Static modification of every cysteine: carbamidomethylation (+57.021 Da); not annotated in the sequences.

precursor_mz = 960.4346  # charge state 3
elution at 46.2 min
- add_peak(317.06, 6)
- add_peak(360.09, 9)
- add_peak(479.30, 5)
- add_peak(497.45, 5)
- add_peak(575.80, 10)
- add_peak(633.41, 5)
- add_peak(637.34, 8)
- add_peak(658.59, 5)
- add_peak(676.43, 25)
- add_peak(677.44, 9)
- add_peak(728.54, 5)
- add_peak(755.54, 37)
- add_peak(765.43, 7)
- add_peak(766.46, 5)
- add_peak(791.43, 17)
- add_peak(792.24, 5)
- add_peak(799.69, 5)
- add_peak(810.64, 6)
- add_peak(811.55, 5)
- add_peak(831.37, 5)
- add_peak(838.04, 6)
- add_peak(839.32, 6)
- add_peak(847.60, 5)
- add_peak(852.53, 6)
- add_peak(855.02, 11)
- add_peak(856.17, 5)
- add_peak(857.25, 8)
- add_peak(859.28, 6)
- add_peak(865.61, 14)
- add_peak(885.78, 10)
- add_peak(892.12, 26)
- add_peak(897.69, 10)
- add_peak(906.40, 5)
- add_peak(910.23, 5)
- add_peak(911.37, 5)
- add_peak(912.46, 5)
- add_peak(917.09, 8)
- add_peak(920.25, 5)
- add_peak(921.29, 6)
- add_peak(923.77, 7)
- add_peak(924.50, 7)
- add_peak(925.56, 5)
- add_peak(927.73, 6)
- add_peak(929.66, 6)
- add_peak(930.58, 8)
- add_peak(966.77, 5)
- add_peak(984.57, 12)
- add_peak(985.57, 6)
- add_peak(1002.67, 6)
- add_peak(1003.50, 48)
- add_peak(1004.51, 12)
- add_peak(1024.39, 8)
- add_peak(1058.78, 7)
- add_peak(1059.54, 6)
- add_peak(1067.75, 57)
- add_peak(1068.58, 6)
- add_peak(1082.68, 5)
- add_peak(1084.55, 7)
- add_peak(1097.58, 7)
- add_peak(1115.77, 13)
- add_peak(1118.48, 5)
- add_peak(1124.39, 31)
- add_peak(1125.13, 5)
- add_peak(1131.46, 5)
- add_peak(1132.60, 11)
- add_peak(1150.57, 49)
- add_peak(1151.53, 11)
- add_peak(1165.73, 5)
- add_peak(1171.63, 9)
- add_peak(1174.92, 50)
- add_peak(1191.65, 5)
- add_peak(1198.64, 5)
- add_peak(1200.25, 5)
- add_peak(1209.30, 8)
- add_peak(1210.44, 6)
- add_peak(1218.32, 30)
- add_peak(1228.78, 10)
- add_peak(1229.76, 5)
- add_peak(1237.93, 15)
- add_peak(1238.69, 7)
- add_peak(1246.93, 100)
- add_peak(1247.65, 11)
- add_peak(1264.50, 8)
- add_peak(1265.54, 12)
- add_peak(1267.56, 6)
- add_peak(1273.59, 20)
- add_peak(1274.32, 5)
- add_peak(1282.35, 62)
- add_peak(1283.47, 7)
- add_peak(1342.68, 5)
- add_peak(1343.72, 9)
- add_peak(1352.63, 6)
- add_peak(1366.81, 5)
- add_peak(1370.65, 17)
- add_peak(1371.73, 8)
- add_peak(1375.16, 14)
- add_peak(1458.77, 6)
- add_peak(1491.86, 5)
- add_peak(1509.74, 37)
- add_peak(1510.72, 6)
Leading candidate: MGQAGSTISNSHAQPFDFPDDSQN[Deamidated]AKK
Est. probability: 60%
Other candidates: MGQAGSTISNSHAQPFDFPDDSQ[Deamidated]NAKK (prob. 35%)
Protein: Gap junction alpha-1 protein (Gja1, P23242) | Protein's organism: Mus musculus | Observed mass: 2878.282 Da
Annotated peaks, taking the likeliest candidate: y(6) = 676.43; y(7) = 791.43; y(8) = 906.40; y(9) = 1003.50; y(10) = 1150.57; y(10)^2 = 575.80; y(11) = 1265.54; y(13) = 1509.74; y(13)^2 = 755.54; y(15)^2 = 855.02; y(19)^2 = 1067.75; y(20)^2 = 1124.39; y(21)^2 = 1174.92; y(22)^2 = 1218.32; y(23)^2 = 1246.93; y(24)^2 = 1282.35; y(26)^3 = 917.09; b(3) = 317.06; b(12) = 1171.63; b(14) = 1370.65; b(17)^2 = 865.61; b(24)^2 = 1267.56; y(10)-H2O = 1132.60; y(11)-H2O = 1247.65; b(14)-H2O = 1352.63; y(6)+i = 677.44; y(7)+i = 792.24; y(9)+i = 1004.51; y(10)+i = 1151.53; b(14)+i = 1371.73; y(13)+i = 1510.72

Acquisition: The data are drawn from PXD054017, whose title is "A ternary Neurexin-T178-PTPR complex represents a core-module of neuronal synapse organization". Species listed for the study: Mus musculus and Rattus norvegicus. The sample: material: brain membrane fraction; treatment: affinity purification with anti-XKR6; method: Orbitrap Elite, CID top10. Peptides were produced with trypsin as the protease. Fragment masses are of low resolution, good to about 0.5 m/z.